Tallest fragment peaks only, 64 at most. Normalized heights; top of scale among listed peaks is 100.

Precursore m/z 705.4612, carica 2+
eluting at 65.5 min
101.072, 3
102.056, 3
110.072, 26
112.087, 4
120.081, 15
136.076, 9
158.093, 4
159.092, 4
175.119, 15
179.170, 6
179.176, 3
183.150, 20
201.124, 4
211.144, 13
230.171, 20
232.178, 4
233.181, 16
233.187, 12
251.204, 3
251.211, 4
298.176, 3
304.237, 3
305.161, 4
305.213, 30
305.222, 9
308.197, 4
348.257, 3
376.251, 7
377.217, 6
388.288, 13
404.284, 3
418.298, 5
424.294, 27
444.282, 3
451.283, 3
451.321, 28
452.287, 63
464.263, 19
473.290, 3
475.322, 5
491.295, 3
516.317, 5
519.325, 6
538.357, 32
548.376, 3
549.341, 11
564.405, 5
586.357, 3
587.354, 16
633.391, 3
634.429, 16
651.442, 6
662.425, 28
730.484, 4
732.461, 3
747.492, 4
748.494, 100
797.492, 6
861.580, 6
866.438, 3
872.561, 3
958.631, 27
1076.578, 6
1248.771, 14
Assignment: (tmtpro)-FPIPISK(tmtpro)
Confidence in the match: medium, 75%
Alternative assignments: (tmtpro)-FPLPLSK(tmtpro) - very low, 15%
The sequence fits with Ile and with Leu.
Fragment matches, assuming the first:
748.494: y4
452.287: b1
538.357: y2
451.321: y1
662.425: b3
958.631: y6
424.294: a1
183.150: int PI-CO
634.429: a3
120.081: Imm-F
211.144: int PI
549.341: b2
861.580: y5
651.442: y3
730.484: y4-H2O
308.197: int PIP
201.124: int IS
298.176: int PIS
872.561: b5

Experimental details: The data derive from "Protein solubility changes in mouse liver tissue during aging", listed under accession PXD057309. Species: Mus musculus. The study examines how protein solubility changes in mouse liver with age, profiling soluble and insoluble (insolubilome) protein fractions. Liver tissue fractions from mice of different ages were TMT 18-plex labelled, pooled and fractionated, so each run holds all conditions. Sample conditions: run type: fraction series; material: liver; fraction: 15. The digest was prepared with trypsin. MS2 spectra: HCD, acquired on Orbitrap Exploris 480.